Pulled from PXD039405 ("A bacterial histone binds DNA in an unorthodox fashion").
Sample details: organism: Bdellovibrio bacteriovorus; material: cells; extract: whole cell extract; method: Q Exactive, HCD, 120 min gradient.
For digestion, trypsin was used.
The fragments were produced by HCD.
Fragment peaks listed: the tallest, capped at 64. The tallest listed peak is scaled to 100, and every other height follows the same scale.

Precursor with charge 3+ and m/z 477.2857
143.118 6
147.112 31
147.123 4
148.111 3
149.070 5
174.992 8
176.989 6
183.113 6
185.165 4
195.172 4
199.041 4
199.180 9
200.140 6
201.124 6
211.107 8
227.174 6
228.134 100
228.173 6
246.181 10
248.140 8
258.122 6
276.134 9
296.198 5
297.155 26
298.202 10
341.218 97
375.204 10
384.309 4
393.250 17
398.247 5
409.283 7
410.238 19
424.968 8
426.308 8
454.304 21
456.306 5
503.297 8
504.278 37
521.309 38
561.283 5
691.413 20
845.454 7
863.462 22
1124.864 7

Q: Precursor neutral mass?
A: 1428.835 Da [(m/z − 1.00728) × 3].

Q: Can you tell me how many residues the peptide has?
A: Residue count: 13.

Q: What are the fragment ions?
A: b2+ 228.134 | b3+ 341.218 | y4+ 521.309 | y4-NH3+ 504.278 | y1+ 147.112 | y8+ 863.462 | b4+ 454.304 | y6+ 691.413 | y3+ 393.250 | int. QFV 375.204 | y2+ 246.181 | int. LI-CO 199.180 | int. QF 276.134 | b2-NH3+ 211.107 | a4+ 426.308 | int. QF-CO 248.140 | y4-H2O+ 503.297 | y8-H2O+ 845.454 | a2+ 200.140 | y2-H2O+ 228.173 | int. LI 227.174

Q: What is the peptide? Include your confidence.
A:
  LNLIIGDGIQFVK (confidence 0.99)

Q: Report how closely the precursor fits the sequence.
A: Calculated m/z: 477.2853; error: +0.9 ppm.

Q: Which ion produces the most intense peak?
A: What appears at m/z 228.134 is b2+, namely the first 2 residues (LN), charge 1+.

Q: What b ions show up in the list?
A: b2, b3 and b4.